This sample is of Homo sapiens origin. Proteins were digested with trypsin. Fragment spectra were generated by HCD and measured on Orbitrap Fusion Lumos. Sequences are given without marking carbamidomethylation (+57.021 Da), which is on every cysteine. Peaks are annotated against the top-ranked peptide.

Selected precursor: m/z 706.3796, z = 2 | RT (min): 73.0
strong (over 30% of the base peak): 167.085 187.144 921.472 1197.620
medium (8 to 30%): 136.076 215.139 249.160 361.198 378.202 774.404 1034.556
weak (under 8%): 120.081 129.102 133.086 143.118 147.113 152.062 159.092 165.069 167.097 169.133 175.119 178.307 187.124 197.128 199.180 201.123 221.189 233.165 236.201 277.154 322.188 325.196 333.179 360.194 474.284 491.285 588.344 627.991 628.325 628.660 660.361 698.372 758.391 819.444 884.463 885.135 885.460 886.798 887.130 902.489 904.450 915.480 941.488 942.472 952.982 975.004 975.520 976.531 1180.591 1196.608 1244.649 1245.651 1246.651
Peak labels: 175.119 is y1, 361.198 is y2, 474.284 is y3, 660.361 is y4, 774.404 is y5, 921.472 is y6, 1034.556 is y7, 1197.620 is y8, 215.139 is b2, 378.202 is b3, 491.285 is b4, 904.450 is y6-NH3, 1180.591 is y8-NH3, 197.128 is b2-H2O, 360.194 is b3-H2O, 187.144 is a2, 249.160 is LY-CO internal, 277.154 is LY internal, 120.081 is imm F, 136.076 is imm Y, 159.092 is imm W
Peptide call: TLYLFNWIWR, almost certain
Mods: none; Molecular formula: C72H98N16O14; Error: -0.1 ppm; Matched intensity: 60%; Stretches of unproven order: T1-L2